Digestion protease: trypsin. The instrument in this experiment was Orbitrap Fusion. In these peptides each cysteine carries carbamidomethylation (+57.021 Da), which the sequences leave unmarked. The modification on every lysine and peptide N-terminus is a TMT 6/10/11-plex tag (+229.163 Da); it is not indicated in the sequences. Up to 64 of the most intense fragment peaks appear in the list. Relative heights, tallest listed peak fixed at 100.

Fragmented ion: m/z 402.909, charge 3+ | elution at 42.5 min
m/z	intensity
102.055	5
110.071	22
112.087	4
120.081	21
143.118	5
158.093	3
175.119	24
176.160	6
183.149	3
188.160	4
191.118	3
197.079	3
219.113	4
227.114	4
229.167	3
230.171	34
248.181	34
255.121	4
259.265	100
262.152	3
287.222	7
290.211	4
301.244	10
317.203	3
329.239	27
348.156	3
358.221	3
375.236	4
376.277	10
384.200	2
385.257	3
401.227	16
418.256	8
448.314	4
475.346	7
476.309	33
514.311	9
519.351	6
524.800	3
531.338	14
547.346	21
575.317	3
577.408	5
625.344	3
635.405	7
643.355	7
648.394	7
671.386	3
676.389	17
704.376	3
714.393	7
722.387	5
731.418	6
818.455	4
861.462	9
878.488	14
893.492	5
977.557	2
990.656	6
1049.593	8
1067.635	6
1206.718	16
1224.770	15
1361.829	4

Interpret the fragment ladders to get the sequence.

The precursor at m/z 402.909 with charge 3+ has a neutral mass of 1205.705 Da.

y ladder, read from the C-terminal end, beginning with water plus a proton (19.018):
y1 175.119: +156.101 = R
y3 418.256: +243.137 = a gap that may be R + S (this step gives no order)
y4 531.338: +113.082 = L/I
y6 731.418: +200.080 = a gap that may be A + E (this step gives no order)
y7 878.488: +147.070 = F
What is left from the last y ion to MH+: 328.22 = V with the terminal +229.16

b series, reading in from the N-terminus, initial value a proton (1.007):
b1 329.239: +328.232 = V with the terminal +229.16
b2 476.309: +147.070 = F
b3 547.346: +71.037 = A
b4 676.389: +129.043 = E

Result: VFAEL<gap 243.137>R, incomplete where a mass is shown. Mass does not tell L from I, so L stands for either.

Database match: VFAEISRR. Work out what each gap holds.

SR weighs 243.133, for the gap of 243.137.
The peptide's calculated mass is 1205.708 Da.

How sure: 99%
Annotation: 102.06: imm(E), 112.09: imm(R-17), 120.08: imm(F), 158.09: y1-17, 175.12: y1, 230.17: intact tag, 301.24: a1, 329.24: b1, 348.16: int(FAE), 401.23: y3-17, 418.26: y3, 448.31: a2, 476.31: b2, 514.31: y4-17, 519.35: a3, 531.34: y4, 547.35: b3, 643.36: y5-17, 648.39: a4, 676.39: b4, 714.39: y6-17, 731.42: y6, 861.46: y7-17, 878.49: y7, 1206.72: p